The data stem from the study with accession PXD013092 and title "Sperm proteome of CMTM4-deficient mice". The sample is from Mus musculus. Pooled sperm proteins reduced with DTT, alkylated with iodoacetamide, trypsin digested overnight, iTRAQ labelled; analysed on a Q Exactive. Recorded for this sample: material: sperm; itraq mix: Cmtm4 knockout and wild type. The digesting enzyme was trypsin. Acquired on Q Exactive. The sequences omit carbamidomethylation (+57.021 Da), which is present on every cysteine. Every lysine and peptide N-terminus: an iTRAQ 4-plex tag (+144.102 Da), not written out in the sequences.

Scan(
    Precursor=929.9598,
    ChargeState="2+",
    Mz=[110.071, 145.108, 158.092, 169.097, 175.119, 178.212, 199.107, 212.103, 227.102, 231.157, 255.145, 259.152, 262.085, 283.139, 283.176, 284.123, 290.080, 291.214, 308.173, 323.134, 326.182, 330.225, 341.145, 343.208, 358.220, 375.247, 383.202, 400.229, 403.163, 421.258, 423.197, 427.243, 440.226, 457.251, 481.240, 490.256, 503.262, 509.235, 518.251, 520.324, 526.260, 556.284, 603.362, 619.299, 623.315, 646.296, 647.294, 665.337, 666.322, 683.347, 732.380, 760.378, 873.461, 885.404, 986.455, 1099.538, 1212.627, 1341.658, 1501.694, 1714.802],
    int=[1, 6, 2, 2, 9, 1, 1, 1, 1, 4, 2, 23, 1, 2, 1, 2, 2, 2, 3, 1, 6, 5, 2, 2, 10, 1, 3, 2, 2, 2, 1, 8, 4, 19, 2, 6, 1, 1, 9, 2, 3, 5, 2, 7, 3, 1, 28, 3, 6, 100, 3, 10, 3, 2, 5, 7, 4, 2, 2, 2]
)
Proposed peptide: NVCEILTSDPEGGPAR
Probability correct: 0.99
Modified residues: only the fixed ones
Elemental formula: C74[13C]3H127N22[15N]O28S
Cleavages seen: 12 of 15
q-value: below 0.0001
From protein: Ropporin-1-like protein (Ropn1l, Q9EQ00)
Position in protein: 147-162
Taxon: Mus musculus
Measured neutral mass: 1857.905 Da
Order not fixed by the main ion series: S8-D9, P10-E11, P14-A15
Marked peaks: intact tag at 145.108; y(1)-NH3 at 158.092; internal PA at 169.097; y(1) at 175.119; internal PE-CO at 199.107; internal GGP at 212.103; internal PE at 227.102; a(1) at 231.157; b(1) at 259.152; internal CE-CO at 262.085; internal GGPA at 283.139; internal PEG at 284.123; internal CE at 290.080; y(3)-NH3 at 326.182; a(2) at 330.225; internal PEGG at 341.145; y(3) at 343.208; b(2) at 358.220; y(4)-NH3 at 383.202; y(4) at 400.229; internal CEI at 403.163; y(5)-NH3 at 440.226; y(5) at 457.251; a(3) at 490.256; internal PEGGPA at 509.235; b(3) at 518.251; a(4) at 619.299; b(4) at 647.294; y(7)-H2O at 665.337; y(7)-NH3 at 666.322; y(7) at 683.347; a(5) at 732.380; b(5) at 760.378; b(6) at 873.461; y(9) at 885.404; y(10) at 986.455; y(11) at 1099.538; y(12) at 1212.627; y(13) at 1341.658; y(14) at 1501.694